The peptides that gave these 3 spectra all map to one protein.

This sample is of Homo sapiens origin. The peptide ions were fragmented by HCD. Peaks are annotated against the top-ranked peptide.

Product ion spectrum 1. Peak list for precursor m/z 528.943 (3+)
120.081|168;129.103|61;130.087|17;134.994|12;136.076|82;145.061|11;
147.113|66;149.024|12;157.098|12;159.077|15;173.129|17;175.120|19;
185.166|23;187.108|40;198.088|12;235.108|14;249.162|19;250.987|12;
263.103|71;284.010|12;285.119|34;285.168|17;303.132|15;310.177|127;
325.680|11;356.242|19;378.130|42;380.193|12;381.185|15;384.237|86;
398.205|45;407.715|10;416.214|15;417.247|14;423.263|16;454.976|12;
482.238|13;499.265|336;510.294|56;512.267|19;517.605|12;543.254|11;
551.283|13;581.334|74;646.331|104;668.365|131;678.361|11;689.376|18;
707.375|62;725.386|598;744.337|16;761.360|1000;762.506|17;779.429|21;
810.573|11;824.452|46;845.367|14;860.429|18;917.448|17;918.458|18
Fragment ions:
147.113 → y1
310.177 → y2
423.263 → y3
510.294 → y4
581.334 → y5
668.365 → y6
725.386 → y7
824.452 → y8
285.168 → b2
384.237 → b3
499.265 → b4
646.331 → b5
761.360 → b6
381.185 → b6^2+
860.429 → b7
917.448 → b8
129.103 → y1-H2O
130.087 → y1-NH3
325.680 → y6-H2O^2+
707.375 → y7-H2O
482.238 → b4-NH3
744.337 → b6-NH3
356.242 → a3
145.061 → int(GS)
157.098 → int(VG)
159.077 → int(SA)
235.108 → int(DF-CO)
263.103 → int(DF)
303.132 → int(GSAS)
378.130 → int(DFD)
120.081 → F immonium
136.076 → Y immonium
918.458 → b8 M+1
Shortlist:
1. RQVDFDVGSASIYK (0.99)

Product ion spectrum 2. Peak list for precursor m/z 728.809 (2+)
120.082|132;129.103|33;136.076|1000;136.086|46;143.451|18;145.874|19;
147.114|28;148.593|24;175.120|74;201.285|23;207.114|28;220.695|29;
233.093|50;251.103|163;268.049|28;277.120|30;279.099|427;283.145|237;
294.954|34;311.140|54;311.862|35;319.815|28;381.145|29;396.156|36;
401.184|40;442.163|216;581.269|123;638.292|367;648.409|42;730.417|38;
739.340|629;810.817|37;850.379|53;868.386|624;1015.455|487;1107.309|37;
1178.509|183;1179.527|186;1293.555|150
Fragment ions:
175.120 → y1
581.269 → y4
638.292 → y5
739.340 → y6
868.386 → y7
1015.455 → y8
1178.509 → y9
1293.555 → y10
279.099 → b2
442.163 → b3
401.184 → y3-NH3
311.140 → y5-NH3^2+
850.379 → y7-H2O
251.103 → a2
277.120 → int(FE)
120.082 → F immonium
136.076 → Y immonium
Shortlist:
1. YDYFETGYNER (0.99)

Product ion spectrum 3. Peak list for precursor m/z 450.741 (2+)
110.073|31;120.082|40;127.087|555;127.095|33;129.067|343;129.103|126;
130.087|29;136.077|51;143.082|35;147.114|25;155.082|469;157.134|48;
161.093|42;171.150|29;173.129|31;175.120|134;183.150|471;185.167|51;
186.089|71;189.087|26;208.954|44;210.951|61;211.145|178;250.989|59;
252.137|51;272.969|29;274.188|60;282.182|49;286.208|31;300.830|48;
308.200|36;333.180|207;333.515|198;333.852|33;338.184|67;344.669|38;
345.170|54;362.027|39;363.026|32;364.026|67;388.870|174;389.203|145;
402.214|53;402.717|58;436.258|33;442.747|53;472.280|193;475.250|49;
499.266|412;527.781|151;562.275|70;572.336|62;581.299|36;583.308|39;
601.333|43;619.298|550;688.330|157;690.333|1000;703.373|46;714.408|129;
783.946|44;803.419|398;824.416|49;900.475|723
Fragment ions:
175.120 → y1
338.184 → y2
562.275 → y4
619.298 → y5
690.333 → y6
803.419 → y7
402.214 → y7^2+
211.145 → b2
282.182 → b3
183.150 → a2
900.475 → parent
110.073 → H immonium
136.077 → Y immonium
Shortlist:
1. PLAGSHYR (0.99)

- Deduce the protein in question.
  SERTA domain-containing protein 4 (SERTAD4, Q9NUC0).

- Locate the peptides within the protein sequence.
  PLAGSHYR (56-63), RQVDFDVGSASIYK (242-255), YDYFETGYNER (315-325).

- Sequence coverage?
  They cover 33 of 356 residues (9%).